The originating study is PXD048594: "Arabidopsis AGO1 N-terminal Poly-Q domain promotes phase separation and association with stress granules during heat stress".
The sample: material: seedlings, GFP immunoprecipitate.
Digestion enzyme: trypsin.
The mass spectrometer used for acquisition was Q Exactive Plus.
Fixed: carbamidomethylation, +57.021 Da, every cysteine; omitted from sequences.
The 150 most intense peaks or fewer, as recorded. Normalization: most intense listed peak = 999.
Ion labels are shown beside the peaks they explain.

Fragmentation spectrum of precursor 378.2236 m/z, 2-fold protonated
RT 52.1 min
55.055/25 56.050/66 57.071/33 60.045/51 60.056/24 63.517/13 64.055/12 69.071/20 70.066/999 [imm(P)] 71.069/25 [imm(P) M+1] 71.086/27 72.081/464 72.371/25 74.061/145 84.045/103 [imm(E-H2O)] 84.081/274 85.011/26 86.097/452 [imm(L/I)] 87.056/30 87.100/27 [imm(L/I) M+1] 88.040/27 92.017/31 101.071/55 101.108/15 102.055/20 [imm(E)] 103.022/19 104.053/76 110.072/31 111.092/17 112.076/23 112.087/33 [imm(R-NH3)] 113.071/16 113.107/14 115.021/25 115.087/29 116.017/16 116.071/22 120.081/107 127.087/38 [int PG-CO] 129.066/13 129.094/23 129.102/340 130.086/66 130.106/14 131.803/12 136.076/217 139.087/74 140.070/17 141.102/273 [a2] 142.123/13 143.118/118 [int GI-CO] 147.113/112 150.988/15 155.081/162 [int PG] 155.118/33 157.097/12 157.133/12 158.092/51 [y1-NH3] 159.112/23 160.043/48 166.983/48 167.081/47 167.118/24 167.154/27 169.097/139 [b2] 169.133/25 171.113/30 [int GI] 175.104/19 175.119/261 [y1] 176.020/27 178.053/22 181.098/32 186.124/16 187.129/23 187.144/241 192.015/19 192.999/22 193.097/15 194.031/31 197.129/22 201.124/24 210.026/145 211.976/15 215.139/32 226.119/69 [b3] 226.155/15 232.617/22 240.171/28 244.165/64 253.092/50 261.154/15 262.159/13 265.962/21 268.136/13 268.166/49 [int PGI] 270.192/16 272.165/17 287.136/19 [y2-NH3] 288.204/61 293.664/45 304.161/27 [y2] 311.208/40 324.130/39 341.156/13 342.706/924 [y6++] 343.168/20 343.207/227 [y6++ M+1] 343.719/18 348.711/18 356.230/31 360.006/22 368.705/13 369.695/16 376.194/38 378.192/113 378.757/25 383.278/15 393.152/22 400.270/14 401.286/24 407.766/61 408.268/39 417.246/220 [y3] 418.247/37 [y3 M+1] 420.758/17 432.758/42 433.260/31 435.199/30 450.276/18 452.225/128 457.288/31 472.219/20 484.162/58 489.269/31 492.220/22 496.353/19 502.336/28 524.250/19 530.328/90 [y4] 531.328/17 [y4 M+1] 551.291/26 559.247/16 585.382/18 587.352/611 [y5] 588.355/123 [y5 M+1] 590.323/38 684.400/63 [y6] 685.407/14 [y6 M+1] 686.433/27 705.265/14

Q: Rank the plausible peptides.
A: APGILER (confidence 0.99)